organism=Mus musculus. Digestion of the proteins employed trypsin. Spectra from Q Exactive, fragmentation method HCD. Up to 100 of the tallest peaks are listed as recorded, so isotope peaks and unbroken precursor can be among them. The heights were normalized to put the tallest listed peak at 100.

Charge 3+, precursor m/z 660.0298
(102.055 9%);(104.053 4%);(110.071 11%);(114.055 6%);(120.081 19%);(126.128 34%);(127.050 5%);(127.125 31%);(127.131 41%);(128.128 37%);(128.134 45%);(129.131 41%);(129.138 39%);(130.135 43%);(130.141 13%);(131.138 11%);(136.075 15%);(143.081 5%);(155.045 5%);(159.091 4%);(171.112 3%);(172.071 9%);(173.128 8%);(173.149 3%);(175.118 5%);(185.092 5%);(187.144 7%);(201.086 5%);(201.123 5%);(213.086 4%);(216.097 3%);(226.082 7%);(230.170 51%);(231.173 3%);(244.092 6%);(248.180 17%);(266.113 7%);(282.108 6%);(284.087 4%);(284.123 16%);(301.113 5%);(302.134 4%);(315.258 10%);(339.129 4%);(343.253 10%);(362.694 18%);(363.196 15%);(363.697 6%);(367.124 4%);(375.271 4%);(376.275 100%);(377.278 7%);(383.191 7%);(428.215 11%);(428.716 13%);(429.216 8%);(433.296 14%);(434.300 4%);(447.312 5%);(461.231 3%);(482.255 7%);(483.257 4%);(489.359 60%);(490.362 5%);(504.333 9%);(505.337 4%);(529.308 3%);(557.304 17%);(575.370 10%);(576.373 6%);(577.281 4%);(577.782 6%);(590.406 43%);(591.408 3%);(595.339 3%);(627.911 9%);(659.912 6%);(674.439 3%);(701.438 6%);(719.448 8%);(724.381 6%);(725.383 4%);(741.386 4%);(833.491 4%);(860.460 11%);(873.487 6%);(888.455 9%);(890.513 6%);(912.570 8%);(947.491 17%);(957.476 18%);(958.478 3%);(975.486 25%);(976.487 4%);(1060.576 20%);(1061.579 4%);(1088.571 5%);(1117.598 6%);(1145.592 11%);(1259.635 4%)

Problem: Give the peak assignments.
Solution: immonium E (102.055), b1 (114.055), immonium F (120.081), reporter (126.128), reporter (127.125), reporter (127.131), reporter (128.128), reporter (128.134), reporter (129.131), reporter (129.138), reporter (130.135), reporter (130.141), reporter (131.138), int(LG) (171.112), int(GN) (172.071), int(TV-28) (173.128), int(PS) (185.092), b2 (201.086), int(TV) (201.123), int(NE-28) (216.097), int(NE-18) (226.082), intact tag (230.170), intact tag isotope (231.173), int(NE) (244.092), b3-18 (284.123), int(GNE) (301.113), b3 (302.134), y1 (376.275), y1 isotope (377.278), b4-18 (383.191), y2 (489.359), y2 isotope (490.362), a5 (529.308), b5 (557.304), y3 (590.406), y3 isotope (591.408), y4-18 (701.438), y4 (719.448), b7 (741.386), y5 (833.491), a8 (860.460), y6-17 (873.487), b8 (888.455), y6 (890.513), a9 (947.491), b9-18 (957.476), b9-18 isotope (958.478), b9 (975.486), b9 isotope (976.487), a10 (1060.576), a10 isotope (1061.579), b10 (1088.571), a11 (1117.598), b11 (1145.592), b12 (1259.635)

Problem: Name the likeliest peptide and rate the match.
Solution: [+42.0106]-ASTVRPSFSLGNETLK[+229.1629]
Est. probability: 99%
Other candidates: none

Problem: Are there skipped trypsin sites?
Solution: Zero.

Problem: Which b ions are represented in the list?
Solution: b1, b2, b3, b5, b7, b8, b9, b10, b11 and b12.